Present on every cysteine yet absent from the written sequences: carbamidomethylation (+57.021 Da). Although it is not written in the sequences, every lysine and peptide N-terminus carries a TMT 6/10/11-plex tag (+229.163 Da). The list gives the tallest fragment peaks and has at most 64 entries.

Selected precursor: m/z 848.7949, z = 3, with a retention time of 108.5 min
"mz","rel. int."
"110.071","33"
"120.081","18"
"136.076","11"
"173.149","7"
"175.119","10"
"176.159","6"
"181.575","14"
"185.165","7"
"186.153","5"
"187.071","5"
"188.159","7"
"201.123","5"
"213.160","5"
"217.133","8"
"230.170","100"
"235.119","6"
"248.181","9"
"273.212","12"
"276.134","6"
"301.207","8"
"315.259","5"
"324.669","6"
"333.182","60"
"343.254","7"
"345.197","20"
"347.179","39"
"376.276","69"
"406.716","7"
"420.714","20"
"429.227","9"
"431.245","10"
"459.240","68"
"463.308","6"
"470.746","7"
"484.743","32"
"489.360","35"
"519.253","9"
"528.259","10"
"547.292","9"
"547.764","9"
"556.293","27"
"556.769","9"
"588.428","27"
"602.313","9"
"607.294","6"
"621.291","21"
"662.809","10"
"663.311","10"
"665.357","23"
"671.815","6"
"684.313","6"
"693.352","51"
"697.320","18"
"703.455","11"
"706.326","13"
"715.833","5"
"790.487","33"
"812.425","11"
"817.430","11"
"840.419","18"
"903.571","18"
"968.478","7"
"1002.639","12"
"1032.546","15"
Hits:
* DNPHFQSGETSIVISDVLK (prob. 0.99)
PTMs: only the fixed ones; Formula: C107[13C]8H184N26[15N]2O36; Bond coverage: 17 of 18; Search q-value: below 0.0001; Source protein: Tight junction protein 1 (Tjp1, P39447); Position in protein: 43-61; Species: Mus musculus; Neutral mass: 2543.363 Da; Order not fixed by the main ion series: S11-I12
Peaks accounted for: {"y1": 376.276, "y2": 489.360, "y3": 588.428, "y4": 703.455, "y5": 790.487, "y6": 903.571, "y7": 1002.639, "b1": 345.197, "b2": 459.240, "b3": 556.293, "b4": 693.352, "b4 2+": 347.179, "b5": 840.419, "b5 2+": 420.714, "b6": 968.478, "b6 2+": 484.743, "b7 2+": 528.259, "b8 2+": 556.769, "b9 2+": 621.291, "b10 2+": 671.815, "b7-H2O 2+": 519.253, "b8-H2O 2+": 547.764, "b10-H2O 2+": 662.809, "b11-H2O 2+": 706.326, "a2": 431.245, "a4": 665.357, "a5": 812.425, "int IV-CO": 185.165, "int GE": 187.071, "int SI": 201.123, "int IV": 213.160, "int PH": 235.119, "int FQ": 276.134, "imm(H)": 110.071, "imm(F)": 120.081, "whole tag": 230.170, "b10-H2O 2+ 13C": 663.311}

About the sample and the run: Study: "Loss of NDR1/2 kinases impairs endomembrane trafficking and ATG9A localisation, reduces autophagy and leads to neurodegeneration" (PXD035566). The analysed material came from Mus musculus. The sample was digested using trypsin. The peptide ions were fragmented by HCD; the mass spectrometer was Orbitrap Eclipse.